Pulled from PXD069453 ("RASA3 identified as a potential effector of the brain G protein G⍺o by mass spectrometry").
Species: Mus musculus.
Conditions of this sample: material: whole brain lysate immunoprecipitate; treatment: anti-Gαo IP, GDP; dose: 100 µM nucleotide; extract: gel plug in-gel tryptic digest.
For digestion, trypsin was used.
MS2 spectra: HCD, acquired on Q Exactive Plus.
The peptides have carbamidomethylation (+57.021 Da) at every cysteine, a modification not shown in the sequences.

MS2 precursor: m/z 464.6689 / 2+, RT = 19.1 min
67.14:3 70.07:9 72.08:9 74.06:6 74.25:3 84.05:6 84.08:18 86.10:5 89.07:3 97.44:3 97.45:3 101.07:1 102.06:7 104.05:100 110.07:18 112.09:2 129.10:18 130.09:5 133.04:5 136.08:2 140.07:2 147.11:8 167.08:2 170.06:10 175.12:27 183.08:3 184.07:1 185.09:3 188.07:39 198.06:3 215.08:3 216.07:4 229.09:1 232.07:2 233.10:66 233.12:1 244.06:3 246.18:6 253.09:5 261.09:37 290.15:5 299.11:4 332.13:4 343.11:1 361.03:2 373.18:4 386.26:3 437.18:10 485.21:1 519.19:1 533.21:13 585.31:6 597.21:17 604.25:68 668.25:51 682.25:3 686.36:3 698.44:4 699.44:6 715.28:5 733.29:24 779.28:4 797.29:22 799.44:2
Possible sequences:
1. MEACM(+15.99)DR (0.99)
Modifications: oxidation on M5
Calculated mass: 927.3249 Da
Precursor error: -1.7 ppm
Explained intensity: 67%
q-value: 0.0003
Neutral mass: 927.323 Da
Ion assignments: 84.05: immonium E-H2O, 102.06: immonium E, 104.05: immonium M, 112.09: immonium R-NH3, 133.04: immonium C(cam), 175.12: y1, 232.07: int(AC), 233.10: a2, 261.09: b2, 290.15: y2, 299.11: y4++, 332.13: b3, 373.18: y3-CH4SO, 437.18: y3, 533.21: y4-CH4SO, 597.21: y4, 604.25: y5-CH4SO, 668.25: y5, 733.29: y6-CH4SO, 779.28: y6-H2O, 797.29: y6